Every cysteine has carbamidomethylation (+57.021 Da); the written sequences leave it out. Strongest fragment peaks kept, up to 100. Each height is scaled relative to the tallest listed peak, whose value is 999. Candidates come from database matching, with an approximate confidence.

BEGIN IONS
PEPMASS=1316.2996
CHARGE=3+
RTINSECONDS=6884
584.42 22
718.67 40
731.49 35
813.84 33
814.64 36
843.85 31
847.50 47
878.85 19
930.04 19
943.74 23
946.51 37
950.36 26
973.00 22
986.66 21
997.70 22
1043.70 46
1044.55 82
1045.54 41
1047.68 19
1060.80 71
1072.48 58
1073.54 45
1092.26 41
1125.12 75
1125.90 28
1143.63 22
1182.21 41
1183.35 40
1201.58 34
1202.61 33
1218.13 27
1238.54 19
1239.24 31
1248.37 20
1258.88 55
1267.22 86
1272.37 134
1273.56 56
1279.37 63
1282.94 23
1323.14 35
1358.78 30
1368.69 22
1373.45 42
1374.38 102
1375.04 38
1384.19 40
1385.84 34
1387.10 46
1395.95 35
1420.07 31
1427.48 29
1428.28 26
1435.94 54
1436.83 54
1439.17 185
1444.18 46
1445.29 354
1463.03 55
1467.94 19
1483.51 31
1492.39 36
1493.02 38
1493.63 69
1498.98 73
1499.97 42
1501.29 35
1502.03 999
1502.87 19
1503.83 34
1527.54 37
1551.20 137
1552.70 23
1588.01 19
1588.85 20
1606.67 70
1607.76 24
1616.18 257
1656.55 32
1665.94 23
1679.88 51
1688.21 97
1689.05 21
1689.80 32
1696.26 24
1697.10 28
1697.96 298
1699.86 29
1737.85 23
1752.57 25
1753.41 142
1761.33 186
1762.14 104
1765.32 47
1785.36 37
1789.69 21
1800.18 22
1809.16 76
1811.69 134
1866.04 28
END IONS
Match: DLVVQYEVNPEEGLNCGGAYLKLLAEPTHGEMSNSI
Confidence: fairly confident, 90%
Modified residues: only the fixed ones; Chemical formula: C171H268N44O59S2; Precursor error: +0.1 ppm; Intensity explained: 11%; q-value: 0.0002; Protein match: Calnexin homolog (cal1, P36581); Organism: Schizosaccharomyces pombe; Neutral mass: 3945.877 Da; Order taken from the database: D1-Q5, Y6-E7, N9-P10, E11-N15, G17-L23, L24-A25, P27-I36
Explained peaks:
847.50 b7
946.51 b8
1044.55 y20²⁺
1072.48 y10
1073.54 y10 iso1
1201.58 y11
1385.84 y13
1395.95 y26²⁺
1501.29 y28²⁺
1551.20 y29²⁺
1688.21 y31-H2O²⁺ or y31-NH3²⁺
1697.10 y31²⁺
1699.86 b15

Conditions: The sample is from Schizosaccharomyces pombe OY26. Experimental condition: strain: oy26; material: whole cell lysate; extract: in-gel digest with AspN. Digest: Asp-N. MS/MS on LTQ Orbitrap Elite, fragmentation by CID. Fragment m/z values are accurate only to about 0.5.